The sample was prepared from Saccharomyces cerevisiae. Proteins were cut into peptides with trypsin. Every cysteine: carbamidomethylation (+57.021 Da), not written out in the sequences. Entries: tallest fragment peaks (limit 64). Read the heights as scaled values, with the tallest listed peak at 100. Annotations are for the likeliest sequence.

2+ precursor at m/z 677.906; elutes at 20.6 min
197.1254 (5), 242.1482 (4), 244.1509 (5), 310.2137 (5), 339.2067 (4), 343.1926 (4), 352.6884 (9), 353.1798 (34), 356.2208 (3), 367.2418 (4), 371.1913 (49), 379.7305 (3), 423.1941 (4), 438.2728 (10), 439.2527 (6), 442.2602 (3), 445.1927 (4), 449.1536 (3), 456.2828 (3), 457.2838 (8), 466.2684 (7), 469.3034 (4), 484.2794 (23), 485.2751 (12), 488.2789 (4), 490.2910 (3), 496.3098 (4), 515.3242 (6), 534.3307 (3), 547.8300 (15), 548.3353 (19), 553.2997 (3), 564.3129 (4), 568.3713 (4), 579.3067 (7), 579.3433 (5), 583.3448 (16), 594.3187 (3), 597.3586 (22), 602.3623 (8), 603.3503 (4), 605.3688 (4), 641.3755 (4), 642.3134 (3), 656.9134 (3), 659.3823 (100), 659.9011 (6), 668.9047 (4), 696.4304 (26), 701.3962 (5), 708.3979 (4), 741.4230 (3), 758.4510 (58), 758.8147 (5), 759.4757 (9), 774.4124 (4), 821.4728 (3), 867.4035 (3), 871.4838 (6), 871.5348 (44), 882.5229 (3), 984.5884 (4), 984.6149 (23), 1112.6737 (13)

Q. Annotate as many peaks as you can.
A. y4 at 515.32, y5 at 602.36, y6 at 659.38, y7 at 758.45, y7 2+ at 379.73, y8 at 871.53, y9 at 984.61, y10 at 1112.67, b3 at 371.19, b4 at 484.28, b5 at 597.36, b6 at 696.43, y6-H2O at 641.38, y7-NH3 at 741.42, y10-H2O 2+ at 547.83, y10-NH3 2+ at 548.34, b3-H2O at 353.18, b4-H2O at 466.27, b5-H2O at 579.34, a3 at 343.19, a4 at 456.28, prec-H2O 2+ at 668.90, LQ internal at 242.15

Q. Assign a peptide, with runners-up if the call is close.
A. ELQILVGSQLVR (confidence 99%)

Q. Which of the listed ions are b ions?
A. b3, b4, b5 and b6.